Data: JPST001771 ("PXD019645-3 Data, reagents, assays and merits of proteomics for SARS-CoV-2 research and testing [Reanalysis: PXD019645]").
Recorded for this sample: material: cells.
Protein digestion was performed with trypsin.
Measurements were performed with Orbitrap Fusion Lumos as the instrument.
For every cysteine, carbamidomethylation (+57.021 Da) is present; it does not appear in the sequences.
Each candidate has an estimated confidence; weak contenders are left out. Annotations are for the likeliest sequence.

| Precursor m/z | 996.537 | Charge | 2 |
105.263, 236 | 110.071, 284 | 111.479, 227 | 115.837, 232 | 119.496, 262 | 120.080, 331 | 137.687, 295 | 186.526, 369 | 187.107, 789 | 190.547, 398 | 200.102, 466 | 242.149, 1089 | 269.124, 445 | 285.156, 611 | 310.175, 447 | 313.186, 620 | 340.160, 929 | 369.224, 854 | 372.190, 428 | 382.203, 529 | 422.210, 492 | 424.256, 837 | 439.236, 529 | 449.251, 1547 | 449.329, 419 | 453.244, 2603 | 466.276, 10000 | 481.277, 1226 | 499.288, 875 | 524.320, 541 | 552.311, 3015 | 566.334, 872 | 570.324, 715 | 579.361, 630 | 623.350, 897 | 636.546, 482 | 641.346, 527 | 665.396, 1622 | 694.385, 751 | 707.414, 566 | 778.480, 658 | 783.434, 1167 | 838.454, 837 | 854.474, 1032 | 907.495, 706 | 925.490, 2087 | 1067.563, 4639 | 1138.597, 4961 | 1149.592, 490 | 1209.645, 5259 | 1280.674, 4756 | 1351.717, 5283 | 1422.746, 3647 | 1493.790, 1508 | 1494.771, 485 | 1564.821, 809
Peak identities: 187.107 is b2, 200.102 is int. QA, 242.149 is int. LQ, 285.156 is int. AAAA, 313.186 is int. LQA, 369.224 is y3, 449.251 is y4-17, 466.276 is y4, 481.277 is b5-18, 499.288 is b5, 552.311 is b6-18, 570.324 is b6, 579.361 is y5, 623.350 is b7-18, 694.385 is b8-18, 707.414 is y6, 783.434 is b9, 838.454 is y7, 854.474 is b10, 907.495 is b11-18, 925.490 is y8, 1138.597 is y11, 1209.645 is y12, 1280.674 is y13, 1351.717 is y14, 1422.746 is y15, 1493.790 is y16, 1564.821 is y17
Best match: SVLQAAAAAAAAASMQLPPPR
Chance of being right: 0.99
Lower-ranked matches: none
PTMs: none
Elemental formula: C86H146N26O26S
Calculated monoisotopic mass: 1991.0622 Da
Intensity explained: 73%
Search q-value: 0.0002
Stretches of unproven order: S1-V2, L3-Q4, P19-R21